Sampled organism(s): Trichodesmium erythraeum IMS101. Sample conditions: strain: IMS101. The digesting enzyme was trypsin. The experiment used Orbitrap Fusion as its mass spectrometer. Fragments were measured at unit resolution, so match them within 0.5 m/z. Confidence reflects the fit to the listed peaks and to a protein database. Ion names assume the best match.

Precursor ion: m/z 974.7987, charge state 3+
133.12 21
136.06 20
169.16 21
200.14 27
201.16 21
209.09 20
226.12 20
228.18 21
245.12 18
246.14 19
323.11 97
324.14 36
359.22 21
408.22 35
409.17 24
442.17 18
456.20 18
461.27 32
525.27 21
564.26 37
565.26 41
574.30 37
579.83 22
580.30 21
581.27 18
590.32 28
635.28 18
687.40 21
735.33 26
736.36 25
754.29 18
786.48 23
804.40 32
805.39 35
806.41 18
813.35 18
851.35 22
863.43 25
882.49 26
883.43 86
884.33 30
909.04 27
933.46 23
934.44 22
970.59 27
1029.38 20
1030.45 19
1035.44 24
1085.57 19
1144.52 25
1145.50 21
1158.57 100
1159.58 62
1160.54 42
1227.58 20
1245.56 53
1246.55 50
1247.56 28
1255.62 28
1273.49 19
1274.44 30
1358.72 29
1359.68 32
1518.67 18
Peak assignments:
461.27	y4
590.32	y5
804.40	y7
933.46	y8
1158.57	y10
579.83	y10^2+
1245.56	y11
1358.72	y12
1518.67	y13
1085.57	y18^2+
226.12	b2
786.48	y7-H2O
1227.58	y11-H2O
209.09	b2-NH3
323.11	b3-NH3
564.26	b5-H2O
565.26	b5-NH3
735.33	b7-H2O
882.49	b8-H2O
1029.38	b9-H2O
1144.52	b10-H2O
1273.49	b11-H2O
1159.58	y10 isotope
1246.55	y11 isotope
Best hit: QPNLEGNFFDELC[Carbamidomethyl]ISPQETIEDAKK
Confidence in the match: probable
Other contenders: none found
Molecular formula: C127H196N32O45S
Calculated mass: 2921.3753 Da
Bonds covered: 10 of 24
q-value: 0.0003
Precursor neutral mass: 2921.374 Da